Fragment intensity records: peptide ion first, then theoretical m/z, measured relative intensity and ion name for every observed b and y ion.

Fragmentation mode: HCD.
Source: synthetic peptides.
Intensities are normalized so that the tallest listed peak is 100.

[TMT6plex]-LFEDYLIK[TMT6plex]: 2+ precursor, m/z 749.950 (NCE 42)
343.254 69 b1
376.276 87 y1
489.360 45 y2
490.323 23 b2
602.444 21 y3
619.365 20 b3
734.392 100 b4
765.507 29 y4
880.534 10 y5
897.456 41 b5
1009.577 7 y6
1010.540 28 b6
1123.624 10 b7
1156.645 11 y7

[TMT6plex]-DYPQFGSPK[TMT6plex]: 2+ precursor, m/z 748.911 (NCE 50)
345.197 100 b1
376.276 13 y1
473.328 22 y2
508.260 14 b2
560.361 2 y3
605.313 3 b3
617.382 3 y4
733.372 3 b4
764.450 1 y5

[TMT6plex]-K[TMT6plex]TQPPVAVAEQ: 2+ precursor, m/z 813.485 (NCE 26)
147.076 10 y1
276.119 5 y2
347.156 5 y3
446.225 3 y4
517.262 3 y5
555.358 26 b6²⁺
587.428 4 b1
590.876 64 b7²⁺
640.411 95 b8²⁺
675.929 74 b9²⁺
688.476 3 b2
713.383 2 y7
740.450 100 b10²⁺
810.436 24 y8
816.534 36 b3
913.587 2 b4
1109.708 9 b6
1180.745 10 b7
1279.814 12 b8
1350.851 11 b9
1479.894 5 b10

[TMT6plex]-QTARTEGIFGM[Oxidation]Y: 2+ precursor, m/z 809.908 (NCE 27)
182.081 7 y1
329.117 9 y2
358.229 19 b1
386.138 13 y3
458.756 23 b6²⁺
530.314 10 b3
533.206 17 y4
543.809 20 b8²⁺
617.343 35 b9²⁺
645.854 29 b10²⁺
686.415 8 b4
703.312 7 y6
719.372 100 b11²⁺
916.505 22 b6
973.526 6 b7
1086.610 29 b8
1160.541 7 y10
1233.679 20 b9
1261.588 16 y11
1290.700 17 b10

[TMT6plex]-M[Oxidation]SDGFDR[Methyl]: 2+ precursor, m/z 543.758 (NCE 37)
189.135 100 y1
304.162 2 y2
377.206 5 b1
451.230 1 y3
508.251 76 y4
579.265 10 b3
623.278 23 y5
636.286 6 b4
710.310 20 y6
783.354 3 b5
898.381 8 b6

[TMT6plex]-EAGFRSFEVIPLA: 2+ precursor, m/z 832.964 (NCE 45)
203.139 25 y2
300.192 18 y3
359.213 30 b1
413.276 2 y4
430.250 19 b2
439.240 8 b6²⁺
487.271 24 b3
512.774 13 b7²⁺
577.296 100 b8²⁺
626.830 12 b9²⁺
634.340 21 b4
790.441 5 b5
1024.541 4 b7
1153.584 33 b8
1252.652 5 b9
1306.715 2 y12

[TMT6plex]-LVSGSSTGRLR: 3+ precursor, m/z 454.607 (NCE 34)
175.119 100 y1
251.166 8 y4²⁺
288.203 17 y2
301.690 8 y5²⁺
343.254 42 b1
345.206 17 y6²⁺
417.233 42 y8²⁺
442.323 50 b2
460.749 33 y9²⁺
510.283 58 y10²⁺
529.355 25 b3
537.809 75 b9²⁺
586.376 67 b4
594.351 25 b10²⁺
673.408 42 b5
689.405 8 y6
760.440 8 b6

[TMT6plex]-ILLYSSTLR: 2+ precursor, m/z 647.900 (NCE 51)
175.119 73 y1
288.203 11 y2
343.254 88 b1
389.251 4 y3
456.338 100 b2
476.283 5 y4
563.315 6 y5
569.422 64 b3
726.378 3 y6
732.486 13 b4
819.518 4 b5
839.462 2 y7
952.546 2 y8

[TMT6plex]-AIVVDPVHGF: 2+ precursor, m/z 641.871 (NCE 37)
223.108 2 y2
301.207 15 b1
360.167 52 y3
414.291 32 b2
459.235 2 y4
513.360 46 b3
530.821 3 b8²⁺
556.288 8 y5
559.332 2 b9²⁺
612.428 24 b4
727.455 100 b5
824.508 15 b6
923.576 25 b7